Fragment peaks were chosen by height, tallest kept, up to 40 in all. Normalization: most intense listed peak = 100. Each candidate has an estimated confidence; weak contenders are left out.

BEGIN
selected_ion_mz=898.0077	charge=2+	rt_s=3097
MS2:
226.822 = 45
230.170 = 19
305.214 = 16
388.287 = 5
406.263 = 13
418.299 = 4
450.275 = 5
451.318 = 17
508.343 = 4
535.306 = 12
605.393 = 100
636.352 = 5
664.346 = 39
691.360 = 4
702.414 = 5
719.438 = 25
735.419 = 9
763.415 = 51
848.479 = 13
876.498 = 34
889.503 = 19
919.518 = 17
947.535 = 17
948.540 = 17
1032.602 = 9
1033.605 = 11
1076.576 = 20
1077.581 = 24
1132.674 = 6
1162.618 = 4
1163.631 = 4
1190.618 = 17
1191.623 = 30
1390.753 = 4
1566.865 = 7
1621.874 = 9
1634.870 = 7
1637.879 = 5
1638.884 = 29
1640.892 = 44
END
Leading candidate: [TMTpro]-TEEVIAENPGK[TMTpro] (very strong)
Modified residues: a TMTpro tag on the N-terminus and a TMTpro tag on K11; Elemental formula: C66[13C]14H133N15[15N]4O26; Mass error: -0.7 ppm; Share of listed intensity explained: 68%; Backbone bonds with an ion: 10 of 10; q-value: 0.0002; Observed mass: 1794.001 Da; Order taken from the database: none
Ion assignments:
605.39  y3
763.42  b4
664.35  b3
876.50  b5
719.44  y4
1077.58  b7 iso1
1076.58  b7
889.50  precursor-NH3 2+
1190.62  b8
919.52  y6
948.54  b6 iso1
451.32  y1
947.54  b6
305.21  tag ion
406.26  b1
848.48  y5
535.31  b2
1033.61  y7 iso1
1032.60  y7
735.42  a4
702.41  y4-NH3
636.35  a3
508.34  y2

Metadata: Cleaved with trypsin. Instrument for these spectra: Orbitrap Fusion Lumos.